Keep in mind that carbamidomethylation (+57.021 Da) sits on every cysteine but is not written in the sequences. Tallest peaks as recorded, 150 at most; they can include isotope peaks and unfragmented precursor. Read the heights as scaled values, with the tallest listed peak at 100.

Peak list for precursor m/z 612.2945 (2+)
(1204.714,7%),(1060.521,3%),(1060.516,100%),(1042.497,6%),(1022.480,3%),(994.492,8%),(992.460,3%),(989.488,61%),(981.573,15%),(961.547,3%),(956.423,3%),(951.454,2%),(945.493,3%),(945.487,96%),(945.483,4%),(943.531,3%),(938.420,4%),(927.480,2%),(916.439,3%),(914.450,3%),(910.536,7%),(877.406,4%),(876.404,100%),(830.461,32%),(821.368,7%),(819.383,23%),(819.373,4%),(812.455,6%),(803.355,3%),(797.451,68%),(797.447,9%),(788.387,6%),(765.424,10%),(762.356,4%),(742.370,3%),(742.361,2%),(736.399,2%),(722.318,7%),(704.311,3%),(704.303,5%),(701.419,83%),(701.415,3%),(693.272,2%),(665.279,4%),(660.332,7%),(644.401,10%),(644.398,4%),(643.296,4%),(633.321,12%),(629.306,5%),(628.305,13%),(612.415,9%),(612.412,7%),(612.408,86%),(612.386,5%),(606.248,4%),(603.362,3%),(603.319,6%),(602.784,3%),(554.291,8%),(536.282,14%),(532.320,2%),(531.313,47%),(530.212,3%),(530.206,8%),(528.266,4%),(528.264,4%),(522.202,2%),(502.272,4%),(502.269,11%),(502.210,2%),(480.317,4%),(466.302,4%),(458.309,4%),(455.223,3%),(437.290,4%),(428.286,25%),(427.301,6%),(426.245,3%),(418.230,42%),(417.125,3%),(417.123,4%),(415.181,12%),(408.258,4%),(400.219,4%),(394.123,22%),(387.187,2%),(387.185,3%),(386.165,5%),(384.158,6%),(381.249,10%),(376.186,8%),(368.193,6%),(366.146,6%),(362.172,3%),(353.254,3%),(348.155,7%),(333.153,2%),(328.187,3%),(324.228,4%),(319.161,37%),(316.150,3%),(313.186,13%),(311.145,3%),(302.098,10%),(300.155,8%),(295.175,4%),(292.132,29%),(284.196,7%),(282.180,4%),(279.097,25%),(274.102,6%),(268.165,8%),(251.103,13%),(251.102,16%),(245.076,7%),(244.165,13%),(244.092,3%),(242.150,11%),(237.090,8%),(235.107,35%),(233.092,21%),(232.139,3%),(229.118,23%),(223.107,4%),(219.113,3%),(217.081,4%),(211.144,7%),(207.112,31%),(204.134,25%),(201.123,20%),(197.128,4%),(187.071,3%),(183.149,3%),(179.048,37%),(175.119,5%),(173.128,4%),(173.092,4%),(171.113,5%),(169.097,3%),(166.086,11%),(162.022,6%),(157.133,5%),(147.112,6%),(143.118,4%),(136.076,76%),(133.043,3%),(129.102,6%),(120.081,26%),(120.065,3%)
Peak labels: y1 +K = 147.112; y2 +G = 204.134; y3 +D = 319.161; y4 +V = 418.230; y5 +I = 531.313; y6 +I = 644.398; y7 +G = 701.419; y8 +E = 830.461; y9 +D = 945.487; y10 +D = 1060.516; b2 +YD = 279.097; b3 +D = 394.123; b6 +EGI = 693.272; y1-H2O = 129.102; y4-H2O = 400.219; y8-H2O = 812.455; y9-H2O = 927.480; y10-H2O = 1042.497; a2 = 251.103; a6 = 665.279; GII internal = 284.196; EGI internal = 300.155; DEG internal = 302.098; IVD internal = 328.187; DEGI internal = 415.181; DDEG internal = 417.125; imm(Y) = 136.076; y5 13C = 532.320
Top hit: YDDEGIIVDGK (prob. 0.99)
Molecular formula: C53H82N12O21
Monoisotopic mass: 1222.5717 Da
Mass error: +2.2 ppm
Matched intensity: 37%
Cleavages seen: 10 of 10
Precursor neutral mass: 1222.574 Da
Order not fixed by the main ion series: none

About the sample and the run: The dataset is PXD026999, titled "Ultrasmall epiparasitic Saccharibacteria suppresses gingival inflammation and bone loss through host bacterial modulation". The sample derives from Schaalia odontolytica. The study asks how association with the ultrasmall epibiont Saccharibacteria (TM7) changes its host bacterium Schaalia odontolytica XH001 and its ability to induce periodontal inflammation. Cell wall proteomes of XH001 cultures with and without the TM7 epibiont (5 biological replicates each) were compared by nanoLC-MS/MS. Recorded for this sample: material: cell wall; medium: brain heart infusion (BHI) broth; time: 24 h growth; extract: mutanolysin-released cell wall proteins. The peptides come from proteins digested with trypsin. Spectrometer: Orbitrap Fusion.